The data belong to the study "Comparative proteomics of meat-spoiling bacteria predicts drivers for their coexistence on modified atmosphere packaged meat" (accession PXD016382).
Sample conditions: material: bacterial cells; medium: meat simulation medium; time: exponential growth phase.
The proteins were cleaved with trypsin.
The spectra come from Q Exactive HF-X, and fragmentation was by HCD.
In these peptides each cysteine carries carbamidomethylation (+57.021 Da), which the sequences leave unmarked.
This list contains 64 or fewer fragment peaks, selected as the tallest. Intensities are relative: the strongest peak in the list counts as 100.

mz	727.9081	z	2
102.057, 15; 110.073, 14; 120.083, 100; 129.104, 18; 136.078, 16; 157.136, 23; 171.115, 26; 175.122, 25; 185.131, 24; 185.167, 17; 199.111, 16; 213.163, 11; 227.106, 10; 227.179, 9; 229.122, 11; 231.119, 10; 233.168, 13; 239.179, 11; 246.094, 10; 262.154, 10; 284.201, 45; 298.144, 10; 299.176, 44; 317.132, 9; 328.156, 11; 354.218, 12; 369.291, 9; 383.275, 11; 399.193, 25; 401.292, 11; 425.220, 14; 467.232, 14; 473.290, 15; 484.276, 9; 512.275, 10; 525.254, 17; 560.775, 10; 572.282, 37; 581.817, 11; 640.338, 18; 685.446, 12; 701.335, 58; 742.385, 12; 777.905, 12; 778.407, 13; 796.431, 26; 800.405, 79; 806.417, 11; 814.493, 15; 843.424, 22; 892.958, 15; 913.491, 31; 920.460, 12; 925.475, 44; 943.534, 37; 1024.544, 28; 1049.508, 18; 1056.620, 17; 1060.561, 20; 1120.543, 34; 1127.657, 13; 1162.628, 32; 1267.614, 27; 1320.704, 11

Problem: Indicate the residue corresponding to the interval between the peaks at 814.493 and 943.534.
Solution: The residue mass of glutamate (E) is 129.043, which matches the gap of 129.041.

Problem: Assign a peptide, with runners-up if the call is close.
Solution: TPEAIEEIVGAAVR [0.99]

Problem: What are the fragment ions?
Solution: 102.057 (Imm-E); 171.115 (a2); 175.122 (y1); 199.111 (b2); 328.156 (b3); 399.193 (b4); 473.290 (y5); 512.275 (b5); 685.446 (y7); 814.493 (y8); 943.534 (y9); 1056.620 (y10); 1127.657 (y11)
Likely co-fragmented peptide: SELHPEINEAFIVEFYSR (3+), giving 262.154 (y2); 425.220 (y3); 467.232 (b4); 701.335 (y5); 800.405 (y6); 806.417 (b7); 913.491 (y7); 920.460 (b8); 1049.508 (b9); 1060.561 (y8); 1120.543 (b10); 1267.614 (b11)